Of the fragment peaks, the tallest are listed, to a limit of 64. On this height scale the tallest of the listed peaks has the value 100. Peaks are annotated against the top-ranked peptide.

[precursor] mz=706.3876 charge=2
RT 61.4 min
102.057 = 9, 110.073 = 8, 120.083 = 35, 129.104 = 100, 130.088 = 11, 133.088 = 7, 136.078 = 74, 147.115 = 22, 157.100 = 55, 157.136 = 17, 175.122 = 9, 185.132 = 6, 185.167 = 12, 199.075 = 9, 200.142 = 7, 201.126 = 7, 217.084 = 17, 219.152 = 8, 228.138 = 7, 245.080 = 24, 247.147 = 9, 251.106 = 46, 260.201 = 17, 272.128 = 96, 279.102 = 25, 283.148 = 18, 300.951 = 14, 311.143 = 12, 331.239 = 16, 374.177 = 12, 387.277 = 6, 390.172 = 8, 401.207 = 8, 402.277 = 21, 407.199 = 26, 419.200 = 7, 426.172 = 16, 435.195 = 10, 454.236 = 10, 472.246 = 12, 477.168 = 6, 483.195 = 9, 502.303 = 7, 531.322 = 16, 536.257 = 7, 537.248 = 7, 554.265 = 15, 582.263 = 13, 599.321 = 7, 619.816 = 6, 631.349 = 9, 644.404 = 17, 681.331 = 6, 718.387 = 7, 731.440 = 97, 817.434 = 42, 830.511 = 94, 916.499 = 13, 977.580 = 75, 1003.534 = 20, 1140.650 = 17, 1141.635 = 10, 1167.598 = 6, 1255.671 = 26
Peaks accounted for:
| m/z | ion |
|---|---|
| 147.115 | y1+ +K |
| 260.201 | y2+ +L |
| 331.239 | y3+ +A |
| 402.277 | y4+ +A |
| 531.322 | y5+ +E |
| 644.404 | y6+ +L |
| 731.440 | y7+ +S |
| 830.511 | y8+ +V |
| 977.580 | y9+ +F |
| 1140.650 | y10+ +Y |
| 1255.671 | y11+ +D |
| 157.100 | b2+ +GV |
| 272.128 | b3+ +D |
| 435.195 | b4+ +Y |
| 582.263 | b5+ +F |
| 681.331 | b6+ +V |
| 130.088 | y1-NH3+ |
| 129.104 | a2+ |
| 407.199 | a4+ |
| 554.265 | a5+ |
| 157.136 | int(AL-CO) |
| 185.132 | int(AL) |
| 201.126 | int(SL) |
| 219.152 | int(FV-CO) |
| 247.147 | int(FV) |
| 251.106 | int(DY-CO) |
| 279.102 | int(DY) |
| 283.148 | int(YF-CO) |
| 311.143 | int(YF) |
| 401.207 | int(SLEA) |
| 426.172 | int(DYF) |
| 102.057 | Imm-E |
| 120.083 | Imm-F |
| 136.078 | Imm-Y |
Suggested sequence: GVDYFVSLEAALK [99%]
Modified residues: none
Mass error: +15.0 ppm
Protein: Glutamine--fructose-6-phosphate aminotransferase [isomerizing] (glmS, A0A2X0QFP9)
Location: 471-483
Organism: Brochothrix thermosphacta

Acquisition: The protease here was trypsin. Instrument used: Q Exactive HF-X. Fragmentation used: HCD.